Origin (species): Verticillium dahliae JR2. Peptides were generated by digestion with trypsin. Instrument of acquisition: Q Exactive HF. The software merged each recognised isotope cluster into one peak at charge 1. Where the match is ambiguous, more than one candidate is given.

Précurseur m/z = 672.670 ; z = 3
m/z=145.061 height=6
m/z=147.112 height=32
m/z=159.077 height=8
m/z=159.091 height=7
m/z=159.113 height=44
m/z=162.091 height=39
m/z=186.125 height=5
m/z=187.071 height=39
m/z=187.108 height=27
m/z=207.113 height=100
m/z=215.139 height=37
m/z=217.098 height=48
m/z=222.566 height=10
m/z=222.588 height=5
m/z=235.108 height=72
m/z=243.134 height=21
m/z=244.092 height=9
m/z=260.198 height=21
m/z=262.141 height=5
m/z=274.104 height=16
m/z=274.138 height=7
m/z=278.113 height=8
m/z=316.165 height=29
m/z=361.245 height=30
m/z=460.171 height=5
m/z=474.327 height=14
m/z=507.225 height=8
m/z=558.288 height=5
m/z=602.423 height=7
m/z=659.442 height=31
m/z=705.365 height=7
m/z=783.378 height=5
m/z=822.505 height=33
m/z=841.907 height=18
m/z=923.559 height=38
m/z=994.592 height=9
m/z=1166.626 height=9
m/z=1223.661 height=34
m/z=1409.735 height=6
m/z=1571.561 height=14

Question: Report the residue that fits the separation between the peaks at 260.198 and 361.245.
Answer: The residue mass of threonine (T) is 101.048, which matches the gap of 101.047.

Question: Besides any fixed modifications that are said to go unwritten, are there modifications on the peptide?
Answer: Yes, specifically carbamidomethylation on D10.

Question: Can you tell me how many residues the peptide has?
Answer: Residue count: 19.

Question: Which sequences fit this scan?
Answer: FSVSGEGEGD[Carbamidomethyl]ATYGKLTLK [probable, 85%]; or FSVSGEGE[Carbamidomethyl]GDATYGKLTLK [unlikely, 5%]

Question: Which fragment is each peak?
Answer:
- a2, 207.113
- b2, 235.108
- b2-18, 217.098
- internal-SV-28, 159.113
- internal-GE, 187.071
- y8, 923.559
- internal-LT, 215.139
- y11, 1223.661
- y7, 822.505
- y1, 147.112
- y6, 659.442
- y3, 361.245
- b3-18, 316.165
- internal-SV, 187.108
- y2, 260.198
- y16^2, 841.907
- internal-SGE, 274.104
- y4, 474.327
- y10, 1166.626
- internal-D[Carbamidomethyl]A, 244.092
- y9, 994.592
- internal-GE-28, 159.077
- y5, 602.423
- internal-SVS, 274.138
- y13^2, 705.365
- y13, 1409.735
- internal-SG, 145.061
- internal-GK, 186.125

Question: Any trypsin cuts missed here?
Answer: The number of missed sites is 1: after K15.

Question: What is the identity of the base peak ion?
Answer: Peak at m/z 207.113, assigned a2: the first 2 residues (FS), charge 1+, minus CO.